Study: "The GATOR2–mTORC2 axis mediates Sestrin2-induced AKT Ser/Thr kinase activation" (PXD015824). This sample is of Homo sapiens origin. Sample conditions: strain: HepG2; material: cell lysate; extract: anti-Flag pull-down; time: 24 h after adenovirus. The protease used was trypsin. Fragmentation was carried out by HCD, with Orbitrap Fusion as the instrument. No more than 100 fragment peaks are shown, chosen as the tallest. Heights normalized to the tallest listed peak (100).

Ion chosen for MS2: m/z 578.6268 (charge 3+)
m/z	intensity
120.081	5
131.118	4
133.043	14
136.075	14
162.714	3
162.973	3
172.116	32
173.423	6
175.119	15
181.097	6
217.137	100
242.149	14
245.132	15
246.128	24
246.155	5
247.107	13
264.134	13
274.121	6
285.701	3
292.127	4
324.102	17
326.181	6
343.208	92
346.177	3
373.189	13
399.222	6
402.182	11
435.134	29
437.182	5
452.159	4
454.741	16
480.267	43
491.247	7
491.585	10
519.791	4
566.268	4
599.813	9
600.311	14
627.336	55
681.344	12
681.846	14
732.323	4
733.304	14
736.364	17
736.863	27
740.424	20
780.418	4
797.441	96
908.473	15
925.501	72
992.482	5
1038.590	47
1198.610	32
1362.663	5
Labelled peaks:
imm F 120.081
imm C(cam) 133.043
imm Y 136.075
y1 175.119
a2 217.137
int(LQ) 242.149
b2 245.132
int(C[Carbamidomethyl]L-CO) 246.128
y2 246.155
int(QY-CO) 264.134
int(C[Carbamidomethyl]L) 274.121
int(QY) 292.127
int(YC[Carbamidomethyl]) 324.102
y3-NH3 326.181
y3 343.208
b3 373.189
y7++ 399.222
int(C[Carbamidomethyl]LQ) 402.182
int(YC[Carbamidomethyl]L) 437.182
int(QYC[Carbamidomethyl]) 452.159
y8-NH3++ 454.741
y4 480.267
y9++ 519.791
y10++ 599.813
y10++ iso1 600.311
y5 627.336
y11++ 681.344
y11++ iso1 681.846
y12-NH3++ 736.863
y6 740.424
y7-NH3 780.418
y7 797.441
y8-NH3 908.473
y8 925.501
y9 1038.590
y10 1198.610
Rank 1: MLQYC[Carbamidomethyl]LQGLFHPAR (almost certain)
PTMs: carbamidomethylation on C5
Calculated mass: 1732.8542 Da
Precursor error: +2.5 ppm
Backbone bonds with an ion: 12 of 13
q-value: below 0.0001
From protein: Splicing factor 3B subunit 1 (SF3B1, O75533)
Protein positions: 1246-1259
Species: Homo sapiens
Observed mass: 1732.859 Da
Order not shown by the fragments: M1-L2